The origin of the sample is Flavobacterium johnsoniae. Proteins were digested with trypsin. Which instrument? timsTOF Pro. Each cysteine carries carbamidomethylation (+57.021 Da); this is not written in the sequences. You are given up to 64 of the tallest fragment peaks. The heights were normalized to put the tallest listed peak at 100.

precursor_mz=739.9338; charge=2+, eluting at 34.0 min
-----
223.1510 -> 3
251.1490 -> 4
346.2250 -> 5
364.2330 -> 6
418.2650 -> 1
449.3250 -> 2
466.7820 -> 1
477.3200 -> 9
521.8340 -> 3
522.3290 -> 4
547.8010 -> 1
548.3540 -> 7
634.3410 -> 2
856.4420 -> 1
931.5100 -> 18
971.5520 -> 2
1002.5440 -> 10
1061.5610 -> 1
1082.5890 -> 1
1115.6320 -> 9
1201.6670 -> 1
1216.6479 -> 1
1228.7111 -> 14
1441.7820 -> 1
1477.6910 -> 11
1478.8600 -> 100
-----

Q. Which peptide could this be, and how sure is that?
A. HILIAPTVSESALK, probability 99%

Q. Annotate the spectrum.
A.
1478.8600 → parent
931.5100 → y9
1228.7111 → y12
1002.5440 → y10
1115.6320 → y11
477.3200 → b4
548.3540 → b5
364.2330 → b3
346.2250 → b3-H2O
251.1490 → b2
223.1510 → a2
634.3410 → y6
449.3250 → a4
418.2650 → y4
1201.6670 → b12-H2O
466.7820 → b9++

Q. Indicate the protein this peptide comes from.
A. Periplasmic chaperone for outer membrane proteins SurA (SAMN05444388_11337, A0A1M5U7T8), residues 309 to 322 (other genes whose proteins hold it: 1).

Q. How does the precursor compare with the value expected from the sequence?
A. Expected m/z 739.9325; deviation +1.8 ppm.